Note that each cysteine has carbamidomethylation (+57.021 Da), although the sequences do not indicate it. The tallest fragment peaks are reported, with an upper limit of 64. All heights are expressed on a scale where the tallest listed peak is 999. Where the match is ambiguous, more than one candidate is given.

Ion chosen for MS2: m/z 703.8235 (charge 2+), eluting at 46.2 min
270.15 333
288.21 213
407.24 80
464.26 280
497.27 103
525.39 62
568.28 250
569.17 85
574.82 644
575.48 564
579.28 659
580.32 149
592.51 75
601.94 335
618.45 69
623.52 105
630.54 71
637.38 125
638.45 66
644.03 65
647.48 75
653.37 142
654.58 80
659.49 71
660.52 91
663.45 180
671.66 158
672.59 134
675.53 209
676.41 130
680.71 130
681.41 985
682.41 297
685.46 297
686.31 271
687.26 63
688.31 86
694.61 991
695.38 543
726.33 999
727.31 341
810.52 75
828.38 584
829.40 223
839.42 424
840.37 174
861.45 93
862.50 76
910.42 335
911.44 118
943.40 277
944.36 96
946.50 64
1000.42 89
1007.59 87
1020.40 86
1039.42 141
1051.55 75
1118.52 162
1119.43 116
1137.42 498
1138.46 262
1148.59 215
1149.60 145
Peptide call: GFYEALFDGHPPG
P(correct): 0.99
Modified residues: none | Chemical formula: C67H87N15O19 | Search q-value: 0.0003 | Observed mass: 1405.632 Da | Cleavage: one end was not made by the enzyme
Marked peaks: 270.15 = y3 | 407.24 = y4 | 464.26 = y5 | 579.28 = y6 | 726.33 = y7 | 839.42 = y8 | 910.42 = y9 | 1039.42 = y10 | 601.94 = y11++ | 675.53 = y12++ | 497.27 = b4 | 568.28 = b5 | 681.41 = b6 | 828.38 = b7 | 943.40 = b8 | 1000.42 = b9 | 1137.42 = b10 | 810.52 = b7-H2O | 653.37 = a6 | 694.61 = parent-H2O++ | 569.17 = b5 isotope | 580.32 = y6 isotope | 682.41 = b6 isotope | 727.31 = y7 isotope | 829.40 = b7 isotope | 840.37 = y8 isotope | 911.44 = y9 isotope | 944.36 = b8 isotope | 1138.46 = b10 isotope

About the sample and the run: Sample details: run type: standard; material: synthetic tryptic peptide pool. Acquired on Orbitrap Fusion ETD with CID. The fragment scans are low resolution (about ±0.5 m/z). These are synthetic peptides, not a digest.